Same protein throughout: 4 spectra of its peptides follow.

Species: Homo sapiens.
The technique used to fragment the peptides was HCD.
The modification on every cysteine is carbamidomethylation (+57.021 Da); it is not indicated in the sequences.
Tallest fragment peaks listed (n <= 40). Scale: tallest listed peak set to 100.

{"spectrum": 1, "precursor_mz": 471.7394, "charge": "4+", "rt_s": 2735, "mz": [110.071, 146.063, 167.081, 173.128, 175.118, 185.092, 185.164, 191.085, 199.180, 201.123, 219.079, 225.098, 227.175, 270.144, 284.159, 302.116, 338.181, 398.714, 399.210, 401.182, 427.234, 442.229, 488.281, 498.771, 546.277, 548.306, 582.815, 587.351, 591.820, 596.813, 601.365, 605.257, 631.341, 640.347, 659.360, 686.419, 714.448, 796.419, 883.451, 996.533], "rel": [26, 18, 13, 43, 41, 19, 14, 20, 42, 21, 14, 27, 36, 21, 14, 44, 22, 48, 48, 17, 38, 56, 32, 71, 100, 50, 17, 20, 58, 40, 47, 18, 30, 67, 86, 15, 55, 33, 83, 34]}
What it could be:
  MSTVADPSVISHLFSHR | 0.99
Explained peaks: 175.118 y1; 399.210 y3; 546.277 y4; 659.360 y5; 796.419 y6; 398.714 y6^2; 883.451 y7; 442.229 y7^2; 996.533 y8; 498.771 y8^2; 548.306 y9^2; 591.820 y10^2; 640.347 y11^2; 427.234 y11^3; 219.079 b2; 605.257 b6; 582.815 y10-H2O^2; 631.341 y11-H2O^2; 302.116 b3-H2O; 401.182 b4-H2O; 191.085 a2; 167.081 PS-H2O internal; 173.128 TV-CO internal; 185.092 PS internal; 201.123 TV internal; 225.098 SH internal; 284.159 PSV internal; 338.181 ISH internal; 110.071 imm(H)

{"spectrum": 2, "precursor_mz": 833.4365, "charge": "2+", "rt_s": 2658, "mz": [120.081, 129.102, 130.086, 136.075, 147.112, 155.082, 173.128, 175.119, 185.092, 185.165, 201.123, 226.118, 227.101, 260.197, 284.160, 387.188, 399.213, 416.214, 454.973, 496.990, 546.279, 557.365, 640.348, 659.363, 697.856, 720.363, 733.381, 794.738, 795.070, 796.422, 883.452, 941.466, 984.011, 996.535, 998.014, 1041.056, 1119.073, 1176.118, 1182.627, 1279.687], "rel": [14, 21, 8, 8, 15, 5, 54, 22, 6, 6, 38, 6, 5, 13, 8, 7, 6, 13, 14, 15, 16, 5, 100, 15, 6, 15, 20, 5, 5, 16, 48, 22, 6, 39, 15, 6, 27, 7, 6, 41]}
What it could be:
  TVADPSVISHLFSHR | 0.99
Explained peaks: 175.119 y1; 399.213 y3; 546.279 y4; 659.363 y5; 796.422 y6; 883.452 y7; 996.535 y8; 1182.627 y10; 1279.687 y11; 640.348 y11^2; 697.856 y12^2; 733.381 y13^2; 201.123 b2; 387.188 b4; 173.128 a2; 185.092 PS internal; 284.160 PSV internal; 120.081 imm(F)

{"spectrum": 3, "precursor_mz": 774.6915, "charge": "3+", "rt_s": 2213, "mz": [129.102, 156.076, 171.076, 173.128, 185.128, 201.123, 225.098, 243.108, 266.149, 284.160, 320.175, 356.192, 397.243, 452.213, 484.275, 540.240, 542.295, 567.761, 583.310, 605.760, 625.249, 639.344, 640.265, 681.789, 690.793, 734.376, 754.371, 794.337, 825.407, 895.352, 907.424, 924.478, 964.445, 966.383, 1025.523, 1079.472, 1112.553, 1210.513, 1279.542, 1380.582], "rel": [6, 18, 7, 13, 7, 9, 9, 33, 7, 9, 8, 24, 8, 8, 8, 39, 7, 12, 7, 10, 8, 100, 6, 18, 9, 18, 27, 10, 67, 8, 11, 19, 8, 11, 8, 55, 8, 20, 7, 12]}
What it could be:
  IAQNDHDLGDMSTVADPSVISH | 0.99
Explained peaks: 156.076 y1; 243.108 y2; 356.192 y3; 542.295 y5; 639.344 y6; 320.175 y6^2; 754.371 y7; 825.407 y8; 924.478 y9; 1025.523 y10; 1112.553 y11; 185.128 b2; 794.337 b7; 907.424 b8; 964.445 b9; 1079.472 b10; 540.240 b10^2; 1210.513 b11; 605.760 b11^2; 225.098 y2-H2O; 1279.542 b12-H2O; 640.265 b12-H2O^2; 1380.582 b13-H2O; 690.793 b13-H2O^2; 173.128 TV-CO internal; 201.123 TV internal; 266.149 PSV-H2O internal; 284.160 PSV internal; 397.243 PSVI internal; 484.275 PSVIS internal

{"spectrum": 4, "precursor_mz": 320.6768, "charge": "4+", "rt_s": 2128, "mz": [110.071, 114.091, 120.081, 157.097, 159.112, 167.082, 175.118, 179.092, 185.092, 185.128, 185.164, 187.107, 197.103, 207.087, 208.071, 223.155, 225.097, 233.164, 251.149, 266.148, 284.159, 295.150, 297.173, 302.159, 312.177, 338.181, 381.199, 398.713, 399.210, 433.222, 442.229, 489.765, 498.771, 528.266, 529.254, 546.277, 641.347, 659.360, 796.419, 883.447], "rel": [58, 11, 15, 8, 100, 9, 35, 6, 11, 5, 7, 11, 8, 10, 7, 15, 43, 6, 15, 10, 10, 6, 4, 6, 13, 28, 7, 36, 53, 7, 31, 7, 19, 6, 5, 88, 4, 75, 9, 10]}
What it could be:
  PSVISHLFSHR | 0.99
Explained peaks: 175.118 y1; 312.177 y2; 399.210 y3; 546.277 y4; 659.360 y5; 796.419 y6; 398.713 y6^2; 883.447 y7; 442.229 y7^2; 498.771 y8^2; 185.092 b2; 284.159 b3; 381.199 y3-H2O; 528.266 y4-H2O; 529.254 y4-NH3; 641.347 y5-H2O; 433.222 y7-H2O^2; 489.765 y8-H2O^2; 167.082 b2-H2O; 157.097 a2; 159.112 SV-CO internal; 187.107 SV internal; 197.103 SH-CO internal; 207.087 SH-H2O internal; 223.155 HL-CO internal; 225.097 SH internal; 251.149 HL internal; 338.181 ISH internal; 110.071 imm(H); 120.081 imm(F)

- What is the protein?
  Acetyl-coenzyme A synthetase, cytoplasmic (ACSS2, Q9NR19).

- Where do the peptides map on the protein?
  IAQNDHDLGDMSTVADPSVISH (670-691), MSTVADPSVISHLFSHR (680-696), TVADPSVISHLFSHR (682-696), PSVISHLFSHR (686-696).

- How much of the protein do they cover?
  The sequence coverage is 27 of 701 residues, equal to 4%.